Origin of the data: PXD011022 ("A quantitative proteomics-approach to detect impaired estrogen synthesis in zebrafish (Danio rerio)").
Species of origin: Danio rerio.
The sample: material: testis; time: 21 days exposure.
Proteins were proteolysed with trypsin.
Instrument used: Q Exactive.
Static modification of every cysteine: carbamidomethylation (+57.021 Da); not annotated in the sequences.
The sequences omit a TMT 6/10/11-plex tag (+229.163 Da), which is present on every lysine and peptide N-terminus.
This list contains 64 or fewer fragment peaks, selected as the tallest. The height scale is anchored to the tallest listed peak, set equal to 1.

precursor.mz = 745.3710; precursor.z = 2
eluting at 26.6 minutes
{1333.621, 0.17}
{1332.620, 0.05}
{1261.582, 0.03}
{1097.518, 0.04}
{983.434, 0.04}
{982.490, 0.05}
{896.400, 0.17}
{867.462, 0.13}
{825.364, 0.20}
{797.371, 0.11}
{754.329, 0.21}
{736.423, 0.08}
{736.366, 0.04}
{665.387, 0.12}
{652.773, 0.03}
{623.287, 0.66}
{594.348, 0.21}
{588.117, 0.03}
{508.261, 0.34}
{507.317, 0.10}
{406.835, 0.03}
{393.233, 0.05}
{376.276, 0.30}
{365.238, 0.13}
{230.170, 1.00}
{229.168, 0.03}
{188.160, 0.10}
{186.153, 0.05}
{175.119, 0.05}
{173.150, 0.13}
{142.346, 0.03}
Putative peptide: YDDMAASMK (99%)
Modifications: only the fixed ones
Calculated monoisotopic mass: 1488.7358 Da
Precursor mass error: -5.6 ppm
Cleavages seen: 8 of 8
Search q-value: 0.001
Organism: Danio rerio
Measured neutral mass: 1488.727 Da
Order not shown by the fragments: none
Ion assignments: {"intact tag": 230.170, "a1": 365.238, "y1": 376.276, "b1": 393.233, "y2": 507.317, "b2": 508.261, "y3": 594.348, "b3": 623.287, "y4": 665.387, "precursor-H2O 2+": 736.366, "y5": 736.423, "b4": 754.329, "a5": 797.371, "b5": 825.364, "y6": 867.462, "b6": 896.400, "y7": 982.490, "b7": 983.434, "y8": 1097.518}